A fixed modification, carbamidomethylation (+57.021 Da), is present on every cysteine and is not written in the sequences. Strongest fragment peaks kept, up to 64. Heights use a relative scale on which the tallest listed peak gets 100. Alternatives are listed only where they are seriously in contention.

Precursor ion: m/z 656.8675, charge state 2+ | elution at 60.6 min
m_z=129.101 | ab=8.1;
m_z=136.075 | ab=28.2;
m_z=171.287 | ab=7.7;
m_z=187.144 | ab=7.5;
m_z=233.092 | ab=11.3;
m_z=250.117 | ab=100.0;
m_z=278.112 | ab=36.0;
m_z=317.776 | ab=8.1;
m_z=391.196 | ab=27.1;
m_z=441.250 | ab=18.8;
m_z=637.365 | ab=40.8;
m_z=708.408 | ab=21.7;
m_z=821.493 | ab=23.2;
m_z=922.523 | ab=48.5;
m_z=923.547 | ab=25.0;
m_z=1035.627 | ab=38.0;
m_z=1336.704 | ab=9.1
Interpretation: NYLTLAPVFFK
Estimated probability: 0.99
Mods: none; Elemental formula: C66H97N13O15; Calculated mass: 1311.7227 Da; Precursor error: -1.7 ppm; Matched intensity: 85%; Bonds covered: 6 of 10; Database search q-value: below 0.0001; Source protein: AP-3 complex subunit delta (apd-3, O16637); Residues: 217-227; Protein's organism: Caenorhabditis elegans; Observed mass: 1311.720 Da
Fragment ions:
y_3	441.250
y_5	637.365
y_6	708.408
y_7	821.493
y_8	922.523
y_9	1035.627
b_2	278.112
b_3	391.196
y_1-H2O	129.101
a_2	250.117
imm(Y)	136.075

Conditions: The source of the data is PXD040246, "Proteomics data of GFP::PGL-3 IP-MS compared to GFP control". The sample originates from Caenorhabditis elegans. Experimental condition: material: embryos; treatment: heat stress (26 °C); extract: GFP-Trap immunoprecipitation. The peptides come from proteins digested with trypsin. The spectra come from Orbitrap Exploris 480, and fragmentation was by HCD.